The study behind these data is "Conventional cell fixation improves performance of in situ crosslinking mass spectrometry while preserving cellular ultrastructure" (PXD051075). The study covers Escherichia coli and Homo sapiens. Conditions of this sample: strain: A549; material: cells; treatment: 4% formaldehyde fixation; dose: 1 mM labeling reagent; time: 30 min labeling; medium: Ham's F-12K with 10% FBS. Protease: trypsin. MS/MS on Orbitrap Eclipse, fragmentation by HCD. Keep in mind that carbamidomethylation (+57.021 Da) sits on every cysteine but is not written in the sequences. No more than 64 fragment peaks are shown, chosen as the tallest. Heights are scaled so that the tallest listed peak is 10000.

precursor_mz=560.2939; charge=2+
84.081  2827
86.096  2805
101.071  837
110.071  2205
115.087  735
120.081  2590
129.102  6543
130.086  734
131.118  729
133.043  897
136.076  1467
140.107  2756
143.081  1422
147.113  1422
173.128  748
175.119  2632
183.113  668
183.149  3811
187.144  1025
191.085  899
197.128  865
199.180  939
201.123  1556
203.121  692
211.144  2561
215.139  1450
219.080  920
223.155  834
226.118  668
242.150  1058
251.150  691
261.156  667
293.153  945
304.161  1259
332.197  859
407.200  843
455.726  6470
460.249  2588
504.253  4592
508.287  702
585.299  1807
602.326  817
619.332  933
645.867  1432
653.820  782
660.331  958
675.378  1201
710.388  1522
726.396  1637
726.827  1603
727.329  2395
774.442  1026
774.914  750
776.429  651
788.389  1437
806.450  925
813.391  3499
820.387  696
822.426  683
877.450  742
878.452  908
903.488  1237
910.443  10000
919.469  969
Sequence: FK(+56.03)QLQDER
Confidence: 40%
Lower-ranked matches: n/a
Measured neutral mass: 1118.573 Da
Peak identities: y_1 at 175.119 | y_2 at 304.161 | y_5 at 660.331 | y_6 at 788.389 | b_2 at 332.197 | L/I immonium at 86.096 | Q immonium at 101.071 | F immonium at 120.081